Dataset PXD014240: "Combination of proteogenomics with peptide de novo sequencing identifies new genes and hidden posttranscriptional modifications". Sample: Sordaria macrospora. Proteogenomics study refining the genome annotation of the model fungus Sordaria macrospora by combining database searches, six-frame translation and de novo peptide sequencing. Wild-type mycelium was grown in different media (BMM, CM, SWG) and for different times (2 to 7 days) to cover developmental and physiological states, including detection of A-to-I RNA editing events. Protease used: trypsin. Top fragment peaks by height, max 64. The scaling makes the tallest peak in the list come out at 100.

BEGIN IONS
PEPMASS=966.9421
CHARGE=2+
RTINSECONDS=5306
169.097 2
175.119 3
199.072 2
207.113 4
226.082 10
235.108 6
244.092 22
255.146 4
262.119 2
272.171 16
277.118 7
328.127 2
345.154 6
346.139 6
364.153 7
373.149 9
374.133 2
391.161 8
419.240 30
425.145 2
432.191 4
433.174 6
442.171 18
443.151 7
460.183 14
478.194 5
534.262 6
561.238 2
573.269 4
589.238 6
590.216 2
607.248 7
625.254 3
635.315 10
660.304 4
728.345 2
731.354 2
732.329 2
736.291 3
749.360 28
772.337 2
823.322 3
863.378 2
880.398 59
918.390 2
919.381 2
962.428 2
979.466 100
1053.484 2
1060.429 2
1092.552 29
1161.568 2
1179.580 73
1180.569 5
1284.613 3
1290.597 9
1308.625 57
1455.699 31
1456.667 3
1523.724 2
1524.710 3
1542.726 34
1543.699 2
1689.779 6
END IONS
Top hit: ENFSFESIVMNTDFPR
Confidence: 99%
Calculated monoisotopic mass: 1931.8724 Da
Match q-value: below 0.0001
Protein match: Amidase domain-containing protein (SMACR_00502, A0A8S9A442)
Taxon: Sordaria macrospora
Observed mass: 1931.870 Da
Peak annotations: y1 at 175.119 | internal FS-28 at 207.113 | b2-18 at 226.082 | internal FS at 235.108 | b2 at 244.092 | y2-17 at 255.146 | internal NF at 262.119 | y2 at 272.171 | internal FE at 277.118 | b3-18 at 373.149 | b3-17 at 374.133 | b3 at 391.161 | y3 at 419.240 | b4-18 at 460.183 | b4 at 478.194 | y4 at 534.262 | b5-18 at 607.248 | b5 at 625.254 | y5 at 635.315 | y12^2+ at 728.345 | y6-18 at 731.354 | y6-17 at 732.329 | b6-18 at 736.291 | y6 at 749.360 | b7-18 at 823.322 | y7-17 at 863.378 | y7 at 880.398 | y8 at 979.466 | b9 at 1053.484 | y9 at 1092.552 | y10-18 at 1161.568 | y10 at 1179.580 | y11 at 1308.625 | y12 at 1455.699 | y13-18 at 1524.710 | y13 at 1542.726 | y14 at 1689.779